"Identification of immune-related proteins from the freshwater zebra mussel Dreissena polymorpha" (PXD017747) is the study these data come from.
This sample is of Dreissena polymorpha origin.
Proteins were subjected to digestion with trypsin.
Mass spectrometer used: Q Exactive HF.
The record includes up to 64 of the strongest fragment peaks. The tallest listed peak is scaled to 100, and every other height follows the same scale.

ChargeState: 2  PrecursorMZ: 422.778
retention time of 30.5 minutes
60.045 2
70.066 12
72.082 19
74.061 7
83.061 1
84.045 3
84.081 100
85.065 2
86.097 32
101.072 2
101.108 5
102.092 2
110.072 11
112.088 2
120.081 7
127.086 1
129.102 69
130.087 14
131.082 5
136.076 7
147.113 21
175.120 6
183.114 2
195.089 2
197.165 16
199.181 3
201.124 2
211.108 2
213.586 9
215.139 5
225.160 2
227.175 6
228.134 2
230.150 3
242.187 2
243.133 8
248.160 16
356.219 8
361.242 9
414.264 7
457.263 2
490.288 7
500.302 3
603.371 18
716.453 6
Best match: KILELTK
Certainty: 0.99
Also possible: none
PTMs: none | Formula: C39H73N9O11 | Theoretical neutral mass: 843.5430 Da | Cleavages seen: 6 of 6 | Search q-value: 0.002 | Protein's organism: Dreissena polymorpha | Measured neutral mass: 843.541 Da | Order not shown by the fragments: none
Peaks accounted for: 147.113 = y(1)+ +K, 248.160 = y(2)+ +T, 361.242 = y(3)+ +L, 490.288 = y(4)+ +E, 603.371 = y(5)+ +L, 716.453 = y(6)+ +I, 242.187 = b(2)+ +KI, 129.102 = y(1)-H2O+, 130.087 = y(1)-NH3+, 230.150 = y(2)-H2O+, 225.160 = b(2)-NH3+, 101.108 = a(1)+, 414.264 = precursor-NH3++, 356.219 = int(ILE), 457.263 = int(LELT), 74.061 = imm T, 84.045 = imm E-H2O, 84.081 = imm K-NH3, 86.097 = imm L/I